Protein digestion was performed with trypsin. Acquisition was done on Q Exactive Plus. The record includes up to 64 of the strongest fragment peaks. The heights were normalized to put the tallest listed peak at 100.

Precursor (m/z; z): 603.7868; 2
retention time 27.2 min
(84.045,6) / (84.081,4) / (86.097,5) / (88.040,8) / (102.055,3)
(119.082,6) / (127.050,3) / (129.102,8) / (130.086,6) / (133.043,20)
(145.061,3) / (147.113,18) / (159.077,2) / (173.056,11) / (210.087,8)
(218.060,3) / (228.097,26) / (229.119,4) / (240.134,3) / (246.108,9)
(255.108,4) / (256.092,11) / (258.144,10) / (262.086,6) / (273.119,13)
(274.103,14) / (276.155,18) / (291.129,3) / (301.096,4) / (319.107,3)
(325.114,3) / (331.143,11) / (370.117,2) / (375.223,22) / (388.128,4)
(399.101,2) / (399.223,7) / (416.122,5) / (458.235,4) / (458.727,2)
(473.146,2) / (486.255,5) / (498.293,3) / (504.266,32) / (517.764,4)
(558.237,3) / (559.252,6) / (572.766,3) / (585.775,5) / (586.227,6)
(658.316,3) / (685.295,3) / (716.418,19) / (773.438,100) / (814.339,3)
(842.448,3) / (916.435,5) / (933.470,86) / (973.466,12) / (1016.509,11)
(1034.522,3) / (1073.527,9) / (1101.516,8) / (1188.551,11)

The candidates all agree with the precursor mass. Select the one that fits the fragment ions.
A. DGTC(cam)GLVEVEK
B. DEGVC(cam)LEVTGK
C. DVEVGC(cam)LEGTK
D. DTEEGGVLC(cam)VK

(A)

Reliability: confident
Peak labels: 147.11 -> y1 | 276.16 -> y2 | 375.22 -> y3 | 504.27 -> y4 | 716.42 -> y6 | 773.44 -> y7 | 933.47 -> y8 | 1034.52 -> y9 | 517.76 -> y9++ | 173.06 -> b2 | 274.10 -> b3 | 129.10 -> y1-H2O | 130.09 -> y1-NH3 | 258.14 -> y2-H2O | 486.26 -> y4-H2O | 916.44 -> y8-NH3 | 458.24 -> y8-H2O++ | 458.73 -> y8-NH3++ | 1016.51 -> y9-H2O | 1073.53 -> y10-H2O | 256.09 -> b3-H2O | 416.12 -> b4-H2O | 473.15 -> b5-H2O | 586.23 -> b6-H2O | 685.30 -> b7-H2O | 814.34 -> b8-H2O | 88.04 -> a1 | 145.06 -> a2 | 246.11 -> a3 | 159.08 -> int(GT) | 218.06 -> int(C(cam)G) | 229.12 -> int(VE) | 262.09 -> int(TC(cam)) | 301.10 -> int(GTC(cam)-H2O) | 319.11 -> int(GTC(cam)) | 331.14 -> int(C(cam)GL) | 399.22 -> int(GLVE) | 84.05 -> immonium E-H2O | 84.08 -> immonium K-NH3 | 86.10 -> immonium L/I | 102.06 -> immonium E | 133.04 -> immonium C(cam)